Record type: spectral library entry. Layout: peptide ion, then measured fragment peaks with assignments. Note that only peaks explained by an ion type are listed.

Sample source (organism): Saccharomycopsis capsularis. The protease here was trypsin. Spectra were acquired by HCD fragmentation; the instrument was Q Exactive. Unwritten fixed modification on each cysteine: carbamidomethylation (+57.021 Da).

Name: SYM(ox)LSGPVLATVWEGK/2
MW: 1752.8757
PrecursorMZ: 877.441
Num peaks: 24
102.055 39 imm. E
129.102 76 y(1)-H2O
130.086 41 y(1)-NH3
136.075 76 imm. Y
147.112 50 y(1)
159.091 94 imm. W
186.123 23 y(2)-H2O
204.134 72 y(2)
223.107 69 a(2)
251.101 37 b(2)
254.150 27 internal GPV
315.166 42 y(3)-H2O
333.177 30 y(3)
334.138 28 b(3)-CH4SO
380.125 26 b(3)-H2O
398.136 100 b(3)
519.251 70 y(4)
534.253 27 b(5)-CH4SO
618.318 21 y(5)
719.360 33 y(6)
790.398 36 y(7)
1099.618 41 y(10)
1156.631 40 y(11)
1243.661 45 y(12)
Confidence: 99%